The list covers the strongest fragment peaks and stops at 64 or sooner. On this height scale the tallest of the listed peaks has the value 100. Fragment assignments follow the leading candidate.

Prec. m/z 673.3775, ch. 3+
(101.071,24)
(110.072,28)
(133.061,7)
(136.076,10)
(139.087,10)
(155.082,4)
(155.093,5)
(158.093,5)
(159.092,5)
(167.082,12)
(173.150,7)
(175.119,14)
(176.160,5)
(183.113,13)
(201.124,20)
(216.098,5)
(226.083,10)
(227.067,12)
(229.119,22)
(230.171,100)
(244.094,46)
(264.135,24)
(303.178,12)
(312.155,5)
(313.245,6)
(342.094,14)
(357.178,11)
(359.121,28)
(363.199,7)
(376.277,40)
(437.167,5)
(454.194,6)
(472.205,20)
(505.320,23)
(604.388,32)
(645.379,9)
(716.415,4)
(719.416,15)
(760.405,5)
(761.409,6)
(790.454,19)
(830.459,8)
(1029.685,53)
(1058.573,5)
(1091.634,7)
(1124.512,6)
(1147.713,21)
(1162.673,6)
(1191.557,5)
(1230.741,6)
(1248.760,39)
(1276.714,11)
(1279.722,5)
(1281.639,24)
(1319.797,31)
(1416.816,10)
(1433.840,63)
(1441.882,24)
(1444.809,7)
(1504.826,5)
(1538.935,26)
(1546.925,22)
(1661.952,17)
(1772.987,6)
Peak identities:
* 376.277 = y1
* 505.320 = y2
* 604.388 = y3
* 719.416 = y4
* 790.454 = y5
* 1147.713 = y6
* 1248.760 = y7
* 1319.797 = y8
* 1433.840 = y9
* 1546.925 = y10
* 1661.952 = y11
* 229.119 = b2
* 357.178 = b3
* 472.205 = b4
* 1230.741 = y7-H2O
* 1416.816 = y9-NH3
* 1772.987 = y12-NH3
* 454.194 = b4-H2O
* 201.124 = a2
* 359.121 = internal-DQD
* 645.379 = internal-TK[+229.1629]AD
* 101.071 = Q immonium
* 230.171 = whole tag
Best match: LDQDINATK[+229.1629]ADVEK[+229.1629] (confidence 99%)
Modifications: a TMT 6/10/11-plex tag on K9 and a TMT 6/10/11-plex tag on K14; Intensity explained: 55%; Backbone bonds with an ion: 12 of 13; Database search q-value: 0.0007; From protein: Cdc42-interacting protein 4 (TRIP10, Q15642); Order not shown by the fragments: L1-D2

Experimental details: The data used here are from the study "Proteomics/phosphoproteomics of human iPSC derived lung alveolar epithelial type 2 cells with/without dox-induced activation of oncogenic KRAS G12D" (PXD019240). Sample source (organism): Homo sapiens. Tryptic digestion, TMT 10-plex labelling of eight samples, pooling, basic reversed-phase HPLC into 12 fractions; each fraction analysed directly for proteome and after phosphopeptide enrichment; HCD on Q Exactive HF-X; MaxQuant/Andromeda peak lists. Sample conditions: strain: iPSC line with NKX2-1 GFP and SFTPC tdTomato reporters; material: iPSC-derived alveolar epithelial type 2 cells; genotype: doxycycline-inducible KRAS G12D in AAVS1; extract: whole proteome; tmt mix: doxycycline vs vehicle. Proteins were proteolysed with trypsin. The measurements were made on Q Exactive HF-X. Peaks come from MaxQuant's processed lists, in which most multiply charged fragments are given as 1+.